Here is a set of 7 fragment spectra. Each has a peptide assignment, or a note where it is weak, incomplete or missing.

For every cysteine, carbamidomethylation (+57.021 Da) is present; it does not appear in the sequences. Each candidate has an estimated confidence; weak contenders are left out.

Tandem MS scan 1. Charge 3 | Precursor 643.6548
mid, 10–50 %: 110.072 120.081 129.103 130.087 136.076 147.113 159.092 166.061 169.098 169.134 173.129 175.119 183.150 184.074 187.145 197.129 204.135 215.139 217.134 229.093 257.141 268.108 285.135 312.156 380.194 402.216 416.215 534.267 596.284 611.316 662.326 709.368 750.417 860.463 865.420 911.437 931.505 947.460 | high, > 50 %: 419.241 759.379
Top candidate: FHPVDISSVSTPQDPFR
ID confidence: very high, 99%
Close rivals: none found
Monoisotopic mass: 1927.9428 Da | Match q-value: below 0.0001
Annotation: 110.072 is imm(H) | 120.081 is imm(F) | 169.134 is internal PV-CO | 175.119 is y(1) | 197.129 is internal PV | 257.141 is a(2) | 285.135 is b(2) | 312.156 is internal PVD | 380.194 is y(6) 2+ | 402.216 is y(3)-NH3 | 419.241 is y(3) | 534.267 is y(4) | 596.284 is b(5) | 662.326 is y(5) | 709.368 is b(6) | 759.379 is y(6) | 865.420 is b(8)-H2O | 947.460 is y(8)

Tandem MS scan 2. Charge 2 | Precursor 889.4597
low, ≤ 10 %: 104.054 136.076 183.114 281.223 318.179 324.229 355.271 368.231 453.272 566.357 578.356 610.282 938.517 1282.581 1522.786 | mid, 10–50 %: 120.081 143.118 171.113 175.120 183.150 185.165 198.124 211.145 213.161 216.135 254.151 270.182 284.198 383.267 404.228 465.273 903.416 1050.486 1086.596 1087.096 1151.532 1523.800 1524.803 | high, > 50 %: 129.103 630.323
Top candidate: VILGLMTFGTDPETGAR
ID confidence: very high, 99%
Close rivals: none found
Monoisotopic mass: 1776.9080 Da | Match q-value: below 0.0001
Annotation: 104.054 is imm(M) | 120.081 is imm(F) | 175.120 is y(1) | 185.165 is a(2) | 213.161 is b(2) | 284.198 is internal ILG | 355.271 is a(4) | 383.267 is b(4) | 404.228 is y(4) | 630.323 is y(6) | 903.416 is y(9) | 1050.486 is y(10) | 1151.532 is y(11) | 1282.581 is y(12)

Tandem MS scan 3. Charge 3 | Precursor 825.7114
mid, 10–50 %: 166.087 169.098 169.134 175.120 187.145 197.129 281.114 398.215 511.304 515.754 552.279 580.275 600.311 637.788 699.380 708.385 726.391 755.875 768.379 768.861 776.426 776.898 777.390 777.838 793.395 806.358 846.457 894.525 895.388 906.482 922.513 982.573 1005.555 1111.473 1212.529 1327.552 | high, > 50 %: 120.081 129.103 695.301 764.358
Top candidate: RAS[+79.9663]TIQSPVKDTSEMPDTFER
ID confidence: low, 50%
Close rivals: RAST[+79.9663]IQSPVKDTSEMPDTFER, very low, 35%; RASTIQS[+79.9663]PVKDTSEMPDTFER, very low, 10%
Annotation (first sequence): 120.081 is imm(F) | 175.120 is y(1) | 398.215 is b(4)-H3PO4 | 511.304 is b(5)-H3PO4 | 552.279 is y(4) | 726.391 is b(7)-H3PO4 | 764.358 is y(6) | 768.861 is y(13)-H2O 2+ | 806.358 is b(7)-H2O | 922.513 is b(9)-H3PO4 | 1111.473 is y(9) | 1212.529 is y(10) | 1327.552 is y(11)

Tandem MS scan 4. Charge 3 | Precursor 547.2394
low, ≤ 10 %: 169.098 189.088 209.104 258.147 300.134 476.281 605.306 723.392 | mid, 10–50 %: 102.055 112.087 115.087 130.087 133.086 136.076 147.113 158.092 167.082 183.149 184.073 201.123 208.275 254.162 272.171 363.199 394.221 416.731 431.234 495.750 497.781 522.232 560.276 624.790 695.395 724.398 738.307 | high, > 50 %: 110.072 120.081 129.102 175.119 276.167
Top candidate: KSSVSS[+79.9663]FVSEMDTR
ID confidence: very low, 35%
Close rivals: KSSVS[+79.9663]SFVSEMDTR, very low, 20%; KSS[+79.9663]VSSFVSEMDTR, very low, 20%; KS[+79.9663]SVSSFVSEMDTR, very low, 10%
Annotation (first sequence): 102.055 is imm(E) | 112.087 is imm(R-NH3) | 120.081 is imm(F) | 158.092 is y(1)-NH3 | 175.119 is y(1) | 276.167 is y(2) | 522.232 is y(4) | 738.307 is y(6)

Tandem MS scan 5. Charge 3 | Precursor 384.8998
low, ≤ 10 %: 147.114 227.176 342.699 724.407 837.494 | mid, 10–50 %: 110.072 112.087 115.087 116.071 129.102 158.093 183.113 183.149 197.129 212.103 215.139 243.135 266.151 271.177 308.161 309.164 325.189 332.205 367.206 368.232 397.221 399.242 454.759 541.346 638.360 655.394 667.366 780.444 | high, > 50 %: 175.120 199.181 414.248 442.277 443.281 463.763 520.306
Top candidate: ILELNRPAAR
ID confidence: very high, 99%
Close rivals: none found
Monoisotopic mass: 1151.6775 Da | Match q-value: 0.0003
Annotation: 112.087 is imm(R-NH3) | 158.093 is y(1)-NH3 | 175.120 is y(1) | 199.181 is a(2) | 215.139 is internal LE-CO | 227.176 is b(2) | 243.135 is internal LE | 342.699 is y(6) 2+ | 397.221 is y(4)-NH3 | 399.242 is y(7) 2+ | 414.248 is y(4) | 454.759 is y(8)-H2O 2+ | 463.763 is y(8) 2+ | 520.306 is y(9) 2+ | 667.366 is y(6)-NH3 | 780.444 is y(7)-NH3

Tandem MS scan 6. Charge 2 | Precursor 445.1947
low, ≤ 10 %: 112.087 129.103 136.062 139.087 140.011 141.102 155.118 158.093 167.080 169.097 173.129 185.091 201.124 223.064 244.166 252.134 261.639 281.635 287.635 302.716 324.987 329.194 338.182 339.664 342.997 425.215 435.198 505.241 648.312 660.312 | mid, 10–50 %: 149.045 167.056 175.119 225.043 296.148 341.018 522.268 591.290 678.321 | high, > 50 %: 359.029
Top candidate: LSS[+79.9663]PSYR
ID confidence: very high, 99%
Close rivals: none found
Monoisotopic mass: 888.3742 Da | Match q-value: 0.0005
Annotation: 112.087 is imm(R-NH3) | 158.093 is y(1)-NH3 | 173.129 is a(2) | 175.119 is y(1) | 201.124 is b(2) | 261.639 is y(4) 2+ | 296.148 is y(5)-H3PO4 2+ | 338.182 is y(2) | 339.664 is y(6)-H3PO4 2+ | 425.215 is y(3) | 505.241 is y(4)-NH3 | 522.268 is y(4) | 591.290 is y(5)-H3PO4 | 678.321 is y(6)-H3PO4

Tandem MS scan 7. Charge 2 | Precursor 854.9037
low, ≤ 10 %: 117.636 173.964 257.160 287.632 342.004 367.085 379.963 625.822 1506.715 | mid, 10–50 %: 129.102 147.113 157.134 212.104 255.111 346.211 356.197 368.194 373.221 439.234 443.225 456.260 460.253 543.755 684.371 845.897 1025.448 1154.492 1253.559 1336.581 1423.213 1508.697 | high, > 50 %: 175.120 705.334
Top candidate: ALDRVECNQYSPTR
ID confidence: very high, 99%
Close rivals: none found
Monoisotopic mass: 1707.7999 Da | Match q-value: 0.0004
Annotation: 157.134 is a(2) | 175.120 is y(1) | 356.197 is y(3)-NH3 | 373.221 is y(3) | 439.234 is b(4)-NH3 | 443.225 is y(4)-NH3 | 456.260 is b(4) | 460.253 is y(4) | 543.755 is b(9) 2+ | 684.371 is b(6) | 705.334 is y(11) 2+ | 845.897 is prec-H2O 2+ | 1025.448 is y(8) | 1154.492 is y(9) | 1253.559 is y(10)

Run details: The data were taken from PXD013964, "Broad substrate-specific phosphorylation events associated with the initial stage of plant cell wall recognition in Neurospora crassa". Sample origin: Neurospora crassa. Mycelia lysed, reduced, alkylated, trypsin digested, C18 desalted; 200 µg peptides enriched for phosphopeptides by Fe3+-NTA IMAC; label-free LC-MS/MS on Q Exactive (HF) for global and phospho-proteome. Digestion of the proteins employed trypsin.